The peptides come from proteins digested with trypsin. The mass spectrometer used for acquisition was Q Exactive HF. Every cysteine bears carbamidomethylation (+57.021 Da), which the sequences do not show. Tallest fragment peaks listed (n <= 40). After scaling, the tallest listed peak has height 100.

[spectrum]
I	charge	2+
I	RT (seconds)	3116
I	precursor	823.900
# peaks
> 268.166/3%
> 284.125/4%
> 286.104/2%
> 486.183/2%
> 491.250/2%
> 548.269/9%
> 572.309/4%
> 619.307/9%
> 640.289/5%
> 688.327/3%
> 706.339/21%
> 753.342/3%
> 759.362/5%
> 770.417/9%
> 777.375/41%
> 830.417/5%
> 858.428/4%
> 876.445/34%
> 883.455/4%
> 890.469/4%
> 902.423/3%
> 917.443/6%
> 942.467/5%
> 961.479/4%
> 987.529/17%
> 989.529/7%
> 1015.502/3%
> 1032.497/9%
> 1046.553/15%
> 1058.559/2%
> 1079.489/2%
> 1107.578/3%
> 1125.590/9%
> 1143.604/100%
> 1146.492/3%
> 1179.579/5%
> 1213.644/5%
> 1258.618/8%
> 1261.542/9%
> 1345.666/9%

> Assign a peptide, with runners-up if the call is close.
1) EATSDPGLVASAGTEGGK (confidence 99%)

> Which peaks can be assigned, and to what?
1143.60 = y(13), 777.38 = y(9), 876.45 = y(10), 706.34 = y(8), 1046.55 = y(12), 548.27 = y(6), 1125.59 = y(13)-H2O, 1345.67 = y(15), 619.31 = y(7), 989.53 = y(11), 284.13 = b(3)-H2O, 572.31 = y(13)++, 858.43 = y(10)-H2O, 753.34 = b(8)-H2O, 268.17 = int. PGL, 688.33 = y(8)-H2O, 491.25 = y(5), 486.18 = b(5)-H2O

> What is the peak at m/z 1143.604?
m/z 1143.604 = y(13); the last 13 residues (PGLVASAGTEGGK), charge 1+.

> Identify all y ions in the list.
y5, y6, y7, y8, y9, y10, y11, y12, y13 and y15.

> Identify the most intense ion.
The peak at m/z 1143.604 is y(13): the last 13 residues (PGLVASAGTEGGK), charge 1+.

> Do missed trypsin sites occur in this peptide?
It has none.